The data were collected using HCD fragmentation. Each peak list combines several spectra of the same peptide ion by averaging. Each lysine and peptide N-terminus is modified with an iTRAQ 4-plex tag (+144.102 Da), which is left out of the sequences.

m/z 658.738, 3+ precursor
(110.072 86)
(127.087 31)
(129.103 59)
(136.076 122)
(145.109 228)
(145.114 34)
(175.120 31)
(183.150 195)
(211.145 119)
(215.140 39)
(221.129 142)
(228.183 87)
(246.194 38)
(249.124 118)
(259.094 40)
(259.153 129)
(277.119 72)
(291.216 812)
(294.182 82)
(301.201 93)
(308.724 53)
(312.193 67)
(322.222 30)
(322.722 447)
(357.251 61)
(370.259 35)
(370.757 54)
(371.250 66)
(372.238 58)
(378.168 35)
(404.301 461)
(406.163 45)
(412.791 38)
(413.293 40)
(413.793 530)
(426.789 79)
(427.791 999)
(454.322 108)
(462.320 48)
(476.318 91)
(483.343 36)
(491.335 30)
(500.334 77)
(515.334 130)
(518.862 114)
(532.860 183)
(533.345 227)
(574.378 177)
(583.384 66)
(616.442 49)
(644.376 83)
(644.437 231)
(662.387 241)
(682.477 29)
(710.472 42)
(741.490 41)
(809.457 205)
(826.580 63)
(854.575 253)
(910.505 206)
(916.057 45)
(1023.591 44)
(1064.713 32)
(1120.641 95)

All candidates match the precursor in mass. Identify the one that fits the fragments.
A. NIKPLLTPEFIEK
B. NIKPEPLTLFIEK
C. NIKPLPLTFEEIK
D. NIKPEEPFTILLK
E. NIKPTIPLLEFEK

Option C. A count of matched b and y ions gives 13 for A, 8 for B, 20 for C, 8 for D and 9 for E.

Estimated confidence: secure, 99%
Peak annotations: {"y1": 291.22, "y2": 404.30, "y3": 533.35, "y4": 662.39, "y5": 809.46, "y6": 910.51, "y7": 1023.59, "y8": 1120.64, "b1": 259.15, "b2": 372.24, "b3": 644.44, "b3++": 322.72, "b4": 741.49, "b4++": 371.25, "b5": 854.58, "b5++": 427.79, "b6++": 476.32, "b7": 1064.71, "b7++": 532.86, "b8++": 583.38, "y3-H2O": 515.33, "y4-H2O": 644.38, "b8-H2O++": 574.38, "a3": 616.44, "a5": 826.58, "int(PL-CO)": 183.15, "int(PL)": 211.15, "int(LT)": 215.14, "int(TF-CO)": 221.13, "int(TF)": 249.12, "int(EE)": 259.09, "int(FE)": 277.12, "int(PLT-H2O)": 294.18, "int(PLT)": 312.19, "int(KP)": 370.26, "int(TFE)": 378.17, "int(FEE)": 406.16, "int(IKP)": 483.34, "whole tag": 145.11}